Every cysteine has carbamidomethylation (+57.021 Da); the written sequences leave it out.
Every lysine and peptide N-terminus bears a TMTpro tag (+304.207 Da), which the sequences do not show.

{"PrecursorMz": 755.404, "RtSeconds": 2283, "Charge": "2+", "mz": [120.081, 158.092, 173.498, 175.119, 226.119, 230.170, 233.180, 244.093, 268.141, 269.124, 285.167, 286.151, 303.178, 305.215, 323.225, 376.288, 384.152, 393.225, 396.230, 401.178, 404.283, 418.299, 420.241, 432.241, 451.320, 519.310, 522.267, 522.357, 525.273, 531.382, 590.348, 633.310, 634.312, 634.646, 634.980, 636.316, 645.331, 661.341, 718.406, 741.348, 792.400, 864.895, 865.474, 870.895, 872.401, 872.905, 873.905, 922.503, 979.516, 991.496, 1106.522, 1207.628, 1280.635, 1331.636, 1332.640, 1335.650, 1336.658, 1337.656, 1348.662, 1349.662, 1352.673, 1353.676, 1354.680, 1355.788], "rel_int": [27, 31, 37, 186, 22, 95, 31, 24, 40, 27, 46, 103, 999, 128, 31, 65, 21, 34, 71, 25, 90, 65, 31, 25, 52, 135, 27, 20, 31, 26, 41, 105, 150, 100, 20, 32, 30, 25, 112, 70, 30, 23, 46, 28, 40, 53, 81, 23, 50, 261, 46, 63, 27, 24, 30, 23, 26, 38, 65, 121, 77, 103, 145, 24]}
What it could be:
  VDAQFGGIDQR	99%
PTMs: only the fixed ones | Share of listed intensity explained: 55% | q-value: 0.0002 | Species: Rattus norvegicus | Precursor neutral mass: 1508.793 Da | Stretches of unproven order: I8-D9
Fragment ions:
303.178 → y2
991.496 → y9
175.119 → y1
519.310 → b2
305.215 → whole tag
718.406 → b4
286.151 → y2-NH3
404.283 → b1
376.288 → a1
1207.628 → b9
979.516 → b7
1106.522 → y10
285.167 → y2-H2O
865.474 → b5
590.348 → b3
158.092 → y1-NH3
645.331 → y6
792.400 → y7
120.081 → imm(F)
401.178 → y3-NH3
244.093 → int(DQ)
922.503 → b6

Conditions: The origin of the sample is Rattus norvegicus. Recorded for this sample: material: whole brain. Digestion enzyme: trypsin. Instrument used: Orbitrap Fusion. Fragmentation used: HCD.